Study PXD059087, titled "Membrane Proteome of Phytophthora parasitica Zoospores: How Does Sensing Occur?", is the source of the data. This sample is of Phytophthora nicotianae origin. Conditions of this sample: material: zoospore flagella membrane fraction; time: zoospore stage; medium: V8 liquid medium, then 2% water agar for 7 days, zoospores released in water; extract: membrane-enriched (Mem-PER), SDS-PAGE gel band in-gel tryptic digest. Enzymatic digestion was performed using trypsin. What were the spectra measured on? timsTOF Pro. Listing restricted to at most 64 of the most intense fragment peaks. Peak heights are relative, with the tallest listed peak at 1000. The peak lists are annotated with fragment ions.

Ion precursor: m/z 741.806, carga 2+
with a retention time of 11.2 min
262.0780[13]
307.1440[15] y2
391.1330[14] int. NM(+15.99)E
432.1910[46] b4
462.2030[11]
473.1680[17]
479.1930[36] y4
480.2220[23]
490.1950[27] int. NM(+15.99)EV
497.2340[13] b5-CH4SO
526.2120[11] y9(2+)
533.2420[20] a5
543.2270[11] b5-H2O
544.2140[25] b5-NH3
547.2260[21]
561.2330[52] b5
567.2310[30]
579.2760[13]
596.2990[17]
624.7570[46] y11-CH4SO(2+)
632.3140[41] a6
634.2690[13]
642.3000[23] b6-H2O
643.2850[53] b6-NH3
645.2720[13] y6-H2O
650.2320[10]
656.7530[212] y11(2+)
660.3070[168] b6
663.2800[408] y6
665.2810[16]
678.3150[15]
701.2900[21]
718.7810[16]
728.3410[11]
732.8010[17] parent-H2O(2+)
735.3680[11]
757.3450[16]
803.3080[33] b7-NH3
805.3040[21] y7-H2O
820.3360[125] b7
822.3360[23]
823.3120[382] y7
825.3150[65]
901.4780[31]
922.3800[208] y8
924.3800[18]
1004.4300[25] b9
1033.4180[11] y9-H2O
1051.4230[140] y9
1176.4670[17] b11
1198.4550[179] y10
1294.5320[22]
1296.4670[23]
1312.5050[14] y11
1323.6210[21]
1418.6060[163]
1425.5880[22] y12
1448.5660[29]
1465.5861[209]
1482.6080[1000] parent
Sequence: GLNM(+15.99)EVC(+57.02)PSGDC(+57.02)K
Certainty: 99%
Alternatives: none
PTMs: oxidation on M4, carbamidomethylation on C7 and carbamidomethylation on C12
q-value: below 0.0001